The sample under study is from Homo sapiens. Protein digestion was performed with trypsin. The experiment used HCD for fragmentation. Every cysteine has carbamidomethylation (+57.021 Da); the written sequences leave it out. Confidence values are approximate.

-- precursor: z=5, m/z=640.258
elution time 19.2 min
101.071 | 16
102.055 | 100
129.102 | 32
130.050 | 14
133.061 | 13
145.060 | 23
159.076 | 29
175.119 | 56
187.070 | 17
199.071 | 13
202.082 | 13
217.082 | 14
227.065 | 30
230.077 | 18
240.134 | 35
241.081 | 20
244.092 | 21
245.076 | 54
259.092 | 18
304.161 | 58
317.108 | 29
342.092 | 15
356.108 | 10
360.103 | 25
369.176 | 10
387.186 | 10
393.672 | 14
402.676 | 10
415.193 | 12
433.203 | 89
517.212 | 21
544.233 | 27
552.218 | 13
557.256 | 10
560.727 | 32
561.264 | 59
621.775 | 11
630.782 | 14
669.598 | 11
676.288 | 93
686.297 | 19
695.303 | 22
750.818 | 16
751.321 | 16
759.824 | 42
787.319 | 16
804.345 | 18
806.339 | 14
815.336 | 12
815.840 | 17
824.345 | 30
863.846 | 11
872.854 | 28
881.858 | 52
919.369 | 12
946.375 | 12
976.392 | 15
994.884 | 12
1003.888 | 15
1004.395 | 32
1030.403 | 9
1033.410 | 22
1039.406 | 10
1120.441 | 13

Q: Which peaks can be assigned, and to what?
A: imm. Q = 101.07; a1 = 102.06; int. SG = 145.06; int. AS = 159.08; y1 = 175.12; int. DA = 187.07; int. SGG = 202.08; int. ED-28 = 217.08; int. ED-18 = 227.07; int. GGD = 230.08; b2-18 = 240.13; int. EE-18 = 241.08; int. DQ = 244.09; int. ED = 245.08; int. EE = 259.09; y2 = 304.16; int. SGGD = 317.11; int. EDD-18 = 342.09; int. EDD = 360.10; b3-18 = 369.18; b3 = 387.19; y6-18^2+ = 393.67; y6^2+ = 402.68; y3-18 = 415.19; y3 = 433.20; y9^2+ = 517.21; y4-17 = 544.23; y10-17^2+ = 552.22; b9-18^2+ = 557.26; y10^2+ = 560.73; y4 = 561.26; b10-18^2+ = 621.78; b10^2+ = 630.78; b16^3+ = 669.60; y5 = 676.29; b11-18^2+ = 686.30; b11^2+ = 695.30; b12-18^2+ = 750.82; b12-18^2+ M+1 = 751.32; b12^2+ = 759.82; y6-17 = 787.32; y6 = 804.35; b13-18^2+ = 815.34; b13-18^2+ M+1 = 815.84; b13^2+ = 824.35; b14-18^2+ = 872.85; b14^2+ = 881.86; y7 = 919.37; b15^2+ = 946.38; y8 = 976.39; b16-18^2+ = 994.88; b16^2+ = 1003.89; b16^2+ M+1 = 1004.40; b17-18^2+ = 1030.40; y9 = 1033.41; b17^2+ = 1039.41; y10 = 1120.44

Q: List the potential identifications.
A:
1. EKEKEKEDDEEEEDEDASGGDQDQEER, probability 99%

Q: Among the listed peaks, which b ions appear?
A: b3, b10, b11, b12, b13, b14, b15, b16 and b17.

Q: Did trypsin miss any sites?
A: 3, located after K2, K4 and K6.